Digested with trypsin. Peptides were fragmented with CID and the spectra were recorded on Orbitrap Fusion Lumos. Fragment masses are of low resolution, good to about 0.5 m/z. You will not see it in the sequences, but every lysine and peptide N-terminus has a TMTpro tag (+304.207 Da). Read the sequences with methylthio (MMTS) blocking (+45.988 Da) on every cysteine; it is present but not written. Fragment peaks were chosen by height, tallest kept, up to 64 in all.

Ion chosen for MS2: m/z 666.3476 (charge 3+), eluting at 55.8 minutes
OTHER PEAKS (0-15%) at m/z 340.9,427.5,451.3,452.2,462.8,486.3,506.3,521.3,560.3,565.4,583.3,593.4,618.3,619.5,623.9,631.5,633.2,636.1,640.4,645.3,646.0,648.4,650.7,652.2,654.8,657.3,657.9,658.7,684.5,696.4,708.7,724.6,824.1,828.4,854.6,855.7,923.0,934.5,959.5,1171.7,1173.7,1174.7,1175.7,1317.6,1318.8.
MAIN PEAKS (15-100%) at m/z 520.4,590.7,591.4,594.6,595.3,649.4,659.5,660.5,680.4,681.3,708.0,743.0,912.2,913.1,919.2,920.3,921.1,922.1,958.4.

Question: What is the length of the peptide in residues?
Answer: Residue count: 15.

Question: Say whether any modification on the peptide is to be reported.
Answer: None to report.

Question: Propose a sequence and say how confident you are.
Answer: RPVPVADCEPPPVDR
Reliability: confident

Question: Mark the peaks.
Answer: 340.9 -> y_6++, 427.5 -> b_5++, 462.8 -> b_6++, 486.3 -> y_4, 520.4 -> b_7++, 565.4 -> y_5-H2O, 583.3 -> y_5, 595.3 -> b_8++, 640.4 -> b_3-NH3, 657.3 -> b_3, 659.5 -> b_9++, 680.4 -> y_6, 681.3 -> y_6 isotope, 708.0 -> b_10++, 854.6 -> b_13++, 912.2 -> b_14++, 958.4 -> y_8, 959.5 -> y_8 isotope, 1171.7 -> b_8-NH3, 1317.6 -> b_9

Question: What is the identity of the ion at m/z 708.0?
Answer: m/z 708.0 is identified as b_10++, representing the first 10 residues (RPVPVADCEP), charge 2+.

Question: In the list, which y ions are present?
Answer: y4, y5, y6 and y8.

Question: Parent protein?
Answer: GRB2-associated-binding protein 1 (GAB1, Q13480), residues 507 to 521.

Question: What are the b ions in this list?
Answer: b3, b5, b6, b7, b8, b9, b10, b13 and b14.